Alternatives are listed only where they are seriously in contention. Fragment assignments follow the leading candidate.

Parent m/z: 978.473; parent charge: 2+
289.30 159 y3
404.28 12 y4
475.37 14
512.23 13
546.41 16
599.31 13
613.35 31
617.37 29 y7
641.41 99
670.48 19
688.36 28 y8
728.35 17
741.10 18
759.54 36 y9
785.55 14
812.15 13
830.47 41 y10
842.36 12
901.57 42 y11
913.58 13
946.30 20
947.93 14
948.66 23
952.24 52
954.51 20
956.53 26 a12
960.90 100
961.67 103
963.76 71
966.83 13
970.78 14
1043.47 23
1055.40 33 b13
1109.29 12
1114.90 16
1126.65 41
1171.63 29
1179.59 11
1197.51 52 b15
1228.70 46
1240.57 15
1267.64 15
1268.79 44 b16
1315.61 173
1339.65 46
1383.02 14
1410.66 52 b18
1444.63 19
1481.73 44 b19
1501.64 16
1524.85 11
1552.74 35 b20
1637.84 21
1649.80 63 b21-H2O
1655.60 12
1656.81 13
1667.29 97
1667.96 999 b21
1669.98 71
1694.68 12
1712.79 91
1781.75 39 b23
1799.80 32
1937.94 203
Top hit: AAAAAADGGRGDAAAAAAAADGGR, 99%
Elemental formula: C76H126N30O31 | Cleavages seen: 10 of 23 | From protein: Major ampullate spidroin 3B variant 1 (MaSp3B1, A0A8X6WL15) | Precursor neutral mass: 1954.931 Da | Order not shown by the fragments: A1-A13

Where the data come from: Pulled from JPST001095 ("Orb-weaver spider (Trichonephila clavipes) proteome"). Species sampled: Trichonephila clavipes. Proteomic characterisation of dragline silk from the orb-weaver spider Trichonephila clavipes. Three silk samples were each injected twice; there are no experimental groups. Recorded for this sample: material: dragline silk. Protease used: trypsin. The measurements were made on LTQ Orbitrap. Fragment m/z values are accurate only to about 0.5.